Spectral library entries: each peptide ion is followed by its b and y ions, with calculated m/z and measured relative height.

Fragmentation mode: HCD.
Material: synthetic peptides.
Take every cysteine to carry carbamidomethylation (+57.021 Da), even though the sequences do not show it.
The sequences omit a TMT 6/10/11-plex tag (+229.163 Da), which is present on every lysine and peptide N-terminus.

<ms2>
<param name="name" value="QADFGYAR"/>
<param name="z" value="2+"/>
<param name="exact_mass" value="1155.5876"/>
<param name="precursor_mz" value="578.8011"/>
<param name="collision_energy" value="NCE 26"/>
<x>175.1190 246.1561 358.2288 429.2659 466.2408 544.2928 613.3093 691.3613 728.3362 748.3827 799.3734 911.4460 982.4832</x>
<intensity>17.0 2.0 11.0 4.0 2.0 100.0 98.0 3.0 4.0 13.0 11.0 18.0 16.0</intensity>
<ion>"y1" "y2" "b1" "b2" "y4" "b3" "y5" "b4" "y6" "b5" "y7" "b6" "b7"</ion>
</ms2>

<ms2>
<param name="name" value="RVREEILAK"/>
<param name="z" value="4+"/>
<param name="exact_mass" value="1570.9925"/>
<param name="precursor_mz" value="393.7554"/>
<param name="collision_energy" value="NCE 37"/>
<x>193.6393 214.4851 257.4993 300.5135 321.2241 338.2082 375.9029 376.2757 385.7454 447.3128 450.2667 506.8087 560.3969 563.3507 598.8693 673.4810</x>
<intensity>1.0 2.0 21.0 100.0 14.0 10.0 3.0 66.0 18.0 96.0 88.0 18.0 11.0 5.0 2.0 2.0</intensity>
<ion>"b1++" "b3+++" "b4+++" "b5+++" "b3++" "b6+++" "b7+++" "y1" "b4++" "y2" "b5++" "b6++" "y3" "b7++" "b8++" "y4"</ion>
</ms2>

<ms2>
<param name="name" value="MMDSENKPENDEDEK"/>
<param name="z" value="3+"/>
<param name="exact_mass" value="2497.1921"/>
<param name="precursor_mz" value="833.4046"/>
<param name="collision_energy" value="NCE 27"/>
<x>361.2107 376.2757 492.2512 505.3183 602.7802 607.2781 620.3453 647.8304 694.3101 696.3568 749.3879 760.8781 781.4091 817.8995 823.3527 838.4306 864.4148 875.4130 902.9519 937.3957 939.9343 946.4679 978.4578 997.4478 1003.9814 1061.9691 1069.5016 1204.5531 1294.6536</x>
<intensity>25.0 26.0 12.0 73.0 13.0 81.0 12.0 100.0 3.0 3.0 38.0 37.0 19.0 13.0 16.0 38.0 10.0 78.0 4.0 7.0 12.0 95.0 13.0 72.0 9.0 11.0 19.0 29.0 4.0</intensity>
<ion>"b1" "y1" "b2" "y2" "y8++" "b3" "y3" "b7++" "b4" "b8++" "y4" "b9++" "y9++" "b10++" "b5" "y10++" "y5" "b11++" "y11++" "b6" "b12++" "y12++" "y6" "b13++" "y13++" "b14++" "y14++" "y8" "b7"</ion>
</ms2>

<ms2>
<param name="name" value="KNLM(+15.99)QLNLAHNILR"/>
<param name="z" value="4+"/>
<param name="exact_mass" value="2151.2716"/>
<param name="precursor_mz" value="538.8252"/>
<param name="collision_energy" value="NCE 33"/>
<x>175.1190 288.2030 294.2177 326.6981 351.2392 362.2166 401.2871 407.7812 418.7587 481.2989 515.3300 532.3222 545.3282 546.6569 584.6712 601.8702 622.3659 652.3889 658.8917 715.4337 723.4260 750.9523 836.5101 950.5530</x>
<intensity>33.3 12.5 4.2 75.0 12.5 16.7 20.8 25.0 8.3 50.0 83.3 4.2 79.2 8.3 16.7 29.2 4.2 100.0 87.5 33.3 45.8 29.2 12.5 12.5</intensity>
<ion>"y1" "y2" "b1++" "y5++" "b2++" "y6++" "y3" "b3++" "y7++" "b4++" "y4" "y9++" "b5++" "b10+++" "b11+++" "b6++" "b12+++" "y5" "b7++" "b8++" "y6" "b9++" "y7" "y8"</ion>
</ms2>

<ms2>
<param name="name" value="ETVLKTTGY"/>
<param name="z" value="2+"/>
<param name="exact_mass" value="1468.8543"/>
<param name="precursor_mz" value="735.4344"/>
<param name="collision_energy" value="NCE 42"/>
<x>239.1026 359.2128 460.2605 515.3391 559.3289 565.8629 616.3867 644.8975 672.4130 798.4559 911.5400 1010.6083 1111.6560</x>
<intensity>4.0 63.0 97.0 21.0 100.0 8.0 6.0 4.0 67.0 27.0 22.0 6.0 9.0</intensity>
<ion>"y2" "b1" "b2" "b5++" "b3" "b6++" "b7++" "b8++" "b4" "y5" "y6" "y7" "y8"</ion>
</ms2>

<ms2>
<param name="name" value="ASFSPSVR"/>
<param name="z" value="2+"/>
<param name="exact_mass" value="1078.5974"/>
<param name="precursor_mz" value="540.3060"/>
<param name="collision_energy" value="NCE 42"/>
<x>175.1190 274.1874 301.2073 361.2194 388.2393 458.2722 535.3077 545.3042 622.3398 692.3726 719.3926 779.4046 806.4246</x>
<intensity>100.0 9.0 24.0 2.0 28.0 19.0 40.0 10.0 79.0 9.0 2.0 23.0 29.0</intensity>
<ion>"y1" "y2" "b1" "y3" "b2" "y4" "b3" "y5" "b4" "y6" "b5" "y7" "b6"</ion>
</ms2>

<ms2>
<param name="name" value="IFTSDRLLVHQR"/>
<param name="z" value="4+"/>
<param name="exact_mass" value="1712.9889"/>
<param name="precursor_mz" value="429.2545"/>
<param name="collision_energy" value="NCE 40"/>
<x>175.1190 220.6219 270.1561 303.1775 343.2543 440.2365 471.2802 475.2689 490.3227 518.8041 531.8109 539.3049 588.3529 591.3704 612.8440 637.8871 652.3889 678.4024 686.3782 765.4730 793.4293 1175.6986</x>
<intensity>53.0 22.0 2.0 56.0 81.0 54.0 4.0 100.0 30.0 5.0 22.0 19.0 15.0 12.0 7.0 2.0 12.0 5.0 9.0 12.0 21.0 1.0</intensity>
<ion>"y1" "y3++" "y4++" "y2" "b1" "y3" "b10+++" "b6++" "b2" "y8++" "b7++" "y4" "b8++" "b3" "y10++" "b9++" "y5" "b4" "y11++" "y6" "b5" "b8"</ion>
</ms2>

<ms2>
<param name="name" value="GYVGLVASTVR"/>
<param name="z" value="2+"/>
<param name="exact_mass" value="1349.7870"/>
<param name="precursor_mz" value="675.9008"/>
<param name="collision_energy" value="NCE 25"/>
<x>175.1190 274.1874 287.1917 375.2350 450.2550 462.2671 533.3042 549.3234 606.3448 632.3726 719.4290 802.4781 818.4974 889.5345 901.5466</x>
<intensity>100.0 9.0 30.0 6.0 34.0 5.0 11.0 37.0 12.0 10.0 22.0 18.0 8.0 7.0 7.0</intensity>
<ion>"y1" "y2" "b1" "y3" "b2" "y4" "y5" "b3" "b4" "y6" "b5" "y8" "b6" "b7" "y9"</ion>
</ms2>

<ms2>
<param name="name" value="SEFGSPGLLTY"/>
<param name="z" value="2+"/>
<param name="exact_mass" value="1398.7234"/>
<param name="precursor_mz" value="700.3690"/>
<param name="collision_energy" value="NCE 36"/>
<x>182.0812 283.1288 317.2022 446.2448 593.3132 650.3347 663.3712 737.3668 891.4410 1004.5250 1117.6091</x>
<intensity>17.0 22.0 4.0 18.0 13.0 26.0 2.0 73.0 100.0 55.0 9.0</intensity>
<ion>"y1" "y2" "b1" "b2" "b3" "b4" "y6" "b5" "b7" "b8" "b9"</ion>
</ms2>

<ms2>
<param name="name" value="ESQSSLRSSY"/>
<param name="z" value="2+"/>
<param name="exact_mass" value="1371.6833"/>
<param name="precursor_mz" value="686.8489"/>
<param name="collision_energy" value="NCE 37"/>
<x>182.0812 269.1132 359.2128 446.2448 509.2800 512.2463 552.7960 574.3034 596.3120 661.3354 712.3624 748.3675 799.3945 861.4515 927.4531 1014.4850</x>
<intensity>55.0 28.0 42.0 20.0 45.0 10.0 13.0 50.0 23.0 58.0 12.0 100.0 31.0 50.0 15.0 100.0</intensity>
<ion>"y1" "y2" "b1" "b2" "b7++" "y4" "b8++" "b3" "b9++" "b4" "y6" "b5" "y7" "b6" "y8" "y9"</ion>
</ms2>

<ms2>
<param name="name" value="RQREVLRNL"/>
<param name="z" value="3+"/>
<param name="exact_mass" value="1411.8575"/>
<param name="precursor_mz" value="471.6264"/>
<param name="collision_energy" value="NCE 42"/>
<x>132.1019 193.6393 246.1448 335.7191 386.2713 400.2404 402.2459 449.7747 450.2747 506.3167 514.3299 515.3300 614.3984 743.4410</x>
<intensity>27.3 22.7 13.6 36.4 27.3 36.4 45.5 40.9 22.7 86.4 45.5 100.0 40.9 31.8</intensity>
<ion>"y1" "b1++" "y2" "b3++" "b1" "b4++" "y3" "b5++" "y7++" "b6++" "b2" "y4" "y5" "y6"</ion>
</ms2>

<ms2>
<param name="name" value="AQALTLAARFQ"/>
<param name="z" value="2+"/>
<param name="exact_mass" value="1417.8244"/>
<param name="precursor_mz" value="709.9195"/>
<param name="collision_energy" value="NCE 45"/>
<x>147.0764 294.1448 301.2073 429.2659 450.2459 500.3030 521.2831 563.3507 592.3202 613.3871 705.4042 714.4348 806.4519 827.5188 898.5559 919.5359 969.5930 990.5731 1118.6317</x>
<intensity>38.0 38.0 88.0 100.0 10.0 97.0 12.0 10.0 15.0 72.0 14.0 79.0 13.0 23.0 18.0 9.0 9.0 14.0 9.0</intensity>
<ion>"y1" "y2" "b1" "b2" "y3" "b3" "y4" "b9++" "y5" "b4" "y6" "b5" "y7" "b6" "b7" "y8" "b8" "y9" "y10"</ion>
</ms2>

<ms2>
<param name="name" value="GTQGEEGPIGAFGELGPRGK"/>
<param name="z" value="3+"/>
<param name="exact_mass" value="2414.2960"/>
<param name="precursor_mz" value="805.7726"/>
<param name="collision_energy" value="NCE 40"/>
<x>287.1917 343.7292 372.2399 376.2757 388.2393 428.7820 433.2972 516.2979 521.8140 573.3194 595.3481 630.8668 659.3774 686.4510 702.3620 715.9195 743.4725 764.4459 792.9566 831.4046 856.5566 888.4260 921.9992 950.5099 985.4788 992.0103 1020.5211 1042.6206 1065.0631 1098.5629 1155.5844 1189.6891 1226.6215 1260.7262 1317.7477 1430.8317 1527.8845 1559.7539 1584.9059 1713.9485</x>
<intensity>22.2 6.2 11.1 50.6 28.4 45.7 37.0 39.5 4.9 25.9 7.4 4.9 21.0 7.4 49.4 2.5 16.1 17.3 38.3 46.9 18.5 100.0 6.2 14.8 4.9 2.5 2.5 21.0 3.7 19.8 14.8 21.0 14.8 12.3 39.5 12.3 11.1 7.4 16.1 4.9</intensity>
<ion>"b1" "y4++" "y5++" "y1" "b2" "y6++" "y2" "b3" "y8++" "b4" "y9++" "y10++" "y11++" "y4" "b5" "y12++" "y5" "y13++" "y14++" "b6" "y6" "b7" "y16++" "y17++" "b8" "b18++" "b19++" "y8" "y19++" "b9" "b10" "y9" "b11" "y10" "y11" "y12" "y13" "b14" "y14" "y15"</ion>
</ms2>